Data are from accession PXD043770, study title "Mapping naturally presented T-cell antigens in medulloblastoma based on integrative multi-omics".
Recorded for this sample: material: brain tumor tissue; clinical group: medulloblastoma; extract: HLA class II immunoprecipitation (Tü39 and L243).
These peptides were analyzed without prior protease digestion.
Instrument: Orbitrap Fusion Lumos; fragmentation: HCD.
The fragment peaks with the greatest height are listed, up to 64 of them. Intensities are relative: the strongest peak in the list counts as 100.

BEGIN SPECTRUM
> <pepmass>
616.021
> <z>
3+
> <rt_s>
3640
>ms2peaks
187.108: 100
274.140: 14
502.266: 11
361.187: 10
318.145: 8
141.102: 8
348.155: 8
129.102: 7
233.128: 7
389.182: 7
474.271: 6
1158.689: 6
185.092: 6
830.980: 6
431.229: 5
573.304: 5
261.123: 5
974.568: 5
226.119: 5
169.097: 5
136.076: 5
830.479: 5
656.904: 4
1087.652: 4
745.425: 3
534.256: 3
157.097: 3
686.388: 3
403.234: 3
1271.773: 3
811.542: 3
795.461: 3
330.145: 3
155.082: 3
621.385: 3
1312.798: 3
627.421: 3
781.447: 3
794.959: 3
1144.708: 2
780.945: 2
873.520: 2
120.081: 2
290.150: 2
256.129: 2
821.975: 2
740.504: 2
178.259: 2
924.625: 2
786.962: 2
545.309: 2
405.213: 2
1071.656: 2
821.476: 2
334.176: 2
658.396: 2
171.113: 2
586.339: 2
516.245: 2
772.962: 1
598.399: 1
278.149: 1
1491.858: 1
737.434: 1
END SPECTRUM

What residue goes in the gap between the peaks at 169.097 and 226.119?
The observed gap, 57.022, agrees with the residue mass of glycine (G), 57.021.

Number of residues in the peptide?
A total of 18 residues.

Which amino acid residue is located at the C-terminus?
A, alanine.

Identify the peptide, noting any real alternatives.
APGYLAITKKVAVPYSPA
ID confidence: 0.99

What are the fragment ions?
136.076  imm Y
141.102  a2
155.082  int(PG)
157.097  int(SP-CO)
169.097  b2
171.113  int(VA)
185.092  int(SP)
187.108  y2
226.119  b3
233.128  int(PY-CO)
256.129  y3-H2O
261.123  int(PY)
274.140  y3
318.145  int(PGY)
330.145  int(PYS-H2O)
334.176  int(GYL)
348.155  int(PYS)
361.187  a4
389.182  b4
405.213  int(GYLA)
431.229  int(PGYL)
474.271  a5
502.266  b5
516.245  y5-H2O
534.256  y5
545.309  a6
573.304  b6
656.904  b13^2
658.396  a7
686.388  b7
786.962  b15^2
821.476  b16-H2O^2
821.975  b16-H2O^2+i
830.479  b16^2
830.980  b16^2+i
1312.798  b13

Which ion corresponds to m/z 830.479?
What appears at m/z 830.479 is b16^2, namely the first 16 residues (APGYLAITKKVAVPYS), charge 2+.